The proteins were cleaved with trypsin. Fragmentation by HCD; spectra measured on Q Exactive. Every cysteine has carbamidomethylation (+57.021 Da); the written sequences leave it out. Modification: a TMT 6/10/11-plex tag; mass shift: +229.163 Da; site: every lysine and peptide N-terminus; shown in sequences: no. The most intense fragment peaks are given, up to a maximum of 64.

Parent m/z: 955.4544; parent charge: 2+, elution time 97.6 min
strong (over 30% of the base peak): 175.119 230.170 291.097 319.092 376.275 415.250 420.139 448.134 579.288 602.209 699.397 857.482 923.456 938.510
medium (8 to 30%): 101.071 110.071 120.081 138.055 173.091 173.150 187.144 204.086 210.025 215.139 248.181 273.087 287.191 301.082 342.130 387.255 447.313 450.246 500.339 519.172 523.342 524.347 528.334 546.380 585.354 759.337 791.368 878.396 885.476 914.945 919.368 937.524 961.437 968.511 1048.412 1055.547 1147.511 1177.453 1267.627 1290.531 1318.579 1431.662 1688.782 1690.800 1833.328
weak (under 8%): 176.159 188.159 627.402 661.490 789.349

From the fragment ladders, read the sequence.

Precursor at m/z 955.4544 and 2+, hence neutral mass 1908.894 Da.

y ladder, starting at 19.018 for water plus a proton, read from the C-terminus:
y1 175.119: +156.101 = R
y3 450.246: +275.127 = a gap that could be F + Q
y4 579.288: +129.042 = E
y6 791.368: +212.080 = a gap that could be D + P
y7 878.396: +87.028 = S
Difference between MH+ and the last y ion: 1031.51 = an unresolved gap

In the b series, reading runs from the N-terminus and begins at a proton (1.007):
b1 287.191: +286.184 = G with the terminal +229.16
b2 415.250: +128.059 = Q
b3 528.334: +113.084 = L/I
b4 585.354: +57.020 = G
b5 699.397: +114.043 = N
b6 885.476: +186.079 = W

Given the precursor mass, the b ion at 885.476 and the y ion at 878.396 break bonds that are 147.04 apart: M(+15.99)

These steps get as far as GQLGNWM(ox)S<212.080>E<275.127>R, leaving the gaps open. Mass does not tell L from I, so L stands for either.

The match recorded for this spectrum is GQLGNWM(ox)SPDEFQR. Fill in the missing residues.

212.080 Da is PD, whose residues add up to 212.080.
275.127 Da is FQ, whose residues add up to 275.127.
Whole peptide: calculated 1908.899 Da, measured 1908.894.

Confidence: 99%
Ion assignments: Imm-Q at 101.071, Imm-F at 120.081, y1 at 175.119, intact tag at 230.170, b1 at 287.191, int. PDE at 342.130, a2 at 387.255, b2 at 415.250, y3 at 450.246, a3 at 500.339, b3 at 528.334, y4 at 579.288, b4 at 585.354, b5 at 699.397, y6 at 791.368, a6 at 857.482, y7 at 878.396, b6 at 885.476, precursor-CH4SO^2 at 923.456, y8-CH4SO at 961.437, b7-CH4SO at 968.511, b8-CH4SO at 1055.547, y9-CH4SO at 1147.511, b10-CH4SO at 1267.627, y11-CH4SO at 1318.579, y12-CH4SO at 1431.662